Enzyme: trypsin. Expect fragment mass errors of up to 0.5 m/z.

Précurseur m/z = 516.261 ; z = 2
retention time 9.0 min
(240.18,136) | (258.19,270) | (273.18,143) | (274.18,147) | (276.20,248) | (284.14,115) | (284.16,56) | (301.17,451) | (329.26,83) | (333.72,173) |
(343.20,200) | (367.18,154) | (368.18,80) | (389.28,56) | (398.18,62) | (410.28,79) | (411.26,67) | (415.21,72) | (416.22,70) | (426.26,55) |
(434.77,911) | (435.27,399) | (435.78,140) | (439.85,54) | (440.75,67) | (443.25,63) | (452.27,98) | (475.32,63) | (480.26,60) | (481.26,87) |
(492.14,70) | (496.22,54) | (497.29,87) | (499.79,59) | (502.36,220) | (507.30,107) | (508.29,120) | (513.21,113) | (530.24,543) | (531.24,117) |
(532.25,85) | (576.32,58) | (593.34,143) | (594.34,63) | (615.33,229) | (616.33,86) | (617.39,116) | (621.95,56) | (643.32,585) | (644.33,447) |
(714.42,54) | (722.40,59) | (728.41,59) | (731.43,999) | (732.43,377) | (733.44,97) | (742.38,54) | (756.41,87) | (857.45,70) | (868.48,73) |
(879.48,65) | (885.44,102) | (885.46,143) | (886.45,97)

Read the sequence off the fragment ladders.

The 2+ precursor ion, m/z 516.261, has neutral mass 1030.507 Da.

y series, reading in from the C-terminus, initial value water plus a proton (19.018):
y2 276.20: +257.18 = tentatively A + W, or C(+57.02) + P, or E + K/Q, or R + T, order unknown
y3 389.28: +113.08 = L/I
y4 502.36: +113.08 = L/I
y5 617.39: +115.03 = D
y6 731.43: +114.04 = N
From: last y ion; to: whole peptide (MH+); difference: 300.08 = tentatively H + Y, or N + W, order unknown

b ions, from the N-terminus, starting at a proton (1.007):
b2 301.17: +300.16 = tentatively H + Y, or N + W, order unknown
b3 415.21: +114.04 = N
b4 530.24: +115.03 = D
b5 643.32: +113.08 = L/I
b6 756.41: +113.09 = L/I
b7 885.46: +129.05 = E
Interval from the last b ion to the full peptide (MH+ less H2O): 128.04 = K/Q

Together the steps give [gap 300.16]NDLLE(K/Q), with each open stretch written as its mass. Mass does not tell L from I, so L stands for either.

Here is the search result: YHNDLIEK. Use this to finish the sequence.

The gap of 300.16 is YH, calculated 300.122.
The whole peptide comes to 1030.508 Da, against 1030.507 measured.

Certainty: secure
Fragment ions: y2-18 at 258.19 | a2 at 273.18 | y2 at 276.20 | b2-17 at 284.16 | b2 at 301.17 | y3 at 389.28 | b3-17 at 398.18 | b3 at 415.21 | y7^2 at 434.77 | y4 at 502.36 | precursor-18^2 at 507.30 | b4-17 at 513.21 | b4 at 530.24 | b4 M+1 at 531.24 | a5 at 615.33 | y5 at 617.39 | b5 at 643.32 | y6-17 at 714.42 | a6 at 728.41 | y6 at 731.43 | y6 M+1 at 732.43 | b6 at 756.41 | a7 at 857.45 | b7 at 885.46 | b7 M+1 at 886.45